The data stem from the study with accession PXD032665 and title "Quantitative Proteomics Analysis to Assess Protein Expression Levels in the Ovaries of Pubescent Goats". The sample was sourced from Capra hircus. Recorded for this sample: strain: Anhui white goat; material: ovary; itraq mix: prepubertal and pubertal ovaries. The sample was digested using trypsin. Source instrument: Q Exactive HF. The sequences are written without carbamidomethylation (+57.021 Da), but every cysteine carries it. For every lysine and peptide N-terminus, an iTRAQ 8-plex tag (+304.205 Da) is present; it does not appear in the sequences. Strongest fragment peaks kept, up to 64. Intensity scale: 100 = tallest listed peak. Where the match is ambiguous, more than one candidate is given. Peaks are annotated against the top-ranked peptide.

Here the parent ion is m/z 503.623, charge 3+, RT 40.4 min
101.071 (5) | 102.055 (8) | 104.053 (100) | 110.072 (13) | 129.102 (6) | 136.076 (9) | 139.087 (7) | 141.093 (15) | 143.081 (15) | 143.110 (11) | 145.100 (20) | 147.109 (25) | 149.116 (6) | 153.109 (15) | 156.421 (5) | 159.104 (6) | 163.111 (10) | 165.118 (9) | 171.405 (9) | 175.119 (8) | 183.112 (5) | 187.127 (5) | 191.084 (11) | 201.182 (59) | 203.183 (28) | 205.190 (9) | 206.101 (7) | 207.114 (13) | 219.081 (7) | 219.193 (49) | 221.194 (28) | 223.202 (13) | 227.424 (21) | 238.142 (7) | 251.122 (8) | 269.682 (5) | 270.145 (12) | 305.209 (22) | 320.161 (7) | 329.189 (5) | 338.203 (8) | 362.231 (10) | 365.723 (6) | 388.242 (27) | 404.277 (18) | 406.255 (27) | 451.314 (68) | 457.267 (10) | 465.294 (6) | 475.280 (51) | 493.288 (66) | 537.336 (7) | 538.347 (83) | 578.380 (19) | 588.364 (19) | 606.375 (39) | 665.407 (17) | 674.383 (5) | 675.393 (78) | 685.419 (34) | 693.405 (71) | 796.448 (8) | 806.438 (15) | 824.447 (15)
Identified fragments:
| m/z | ion |
|---|---|
| 451.314 | y1 |
| 538.347 | y2 |
| 269.682 | y2²⁺ |
| 685.419 | y3 |
| 406.255 | b1 |
| 493.288 | b2 |
| 606.375 | b3 |
| 693.405 | b4 |
| 824.447 | b5 |
| 475.280 | b2-H2O |
| 588.364 | b3-H2O |
| 675.393 | b4-H2O |
| 806.438 | b5-H2O |
| 465.294 | a2 |
| 578.380 | a3 |
| 665.407 | a4 |
| 796.448 | a5 |
| 191.084 | SM-CO internal |
| 219.081 | SM internal |
| 104.053 | imm. M |
| 305.209 | intact tag |
Proposed peptides:
1) TSLSMFSK (99%)
Theoretical neutral mass: 1507.8530 Da
Share of listed intensity explained: 57%
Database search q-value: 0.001
Protein: Sorting nexin-2 (SNX2, A0A8C2QX43)
Residues: 168-175
Organism: Capra hircus
Measured neutral mass: 1507.847 Da
Stretches of unproven order: none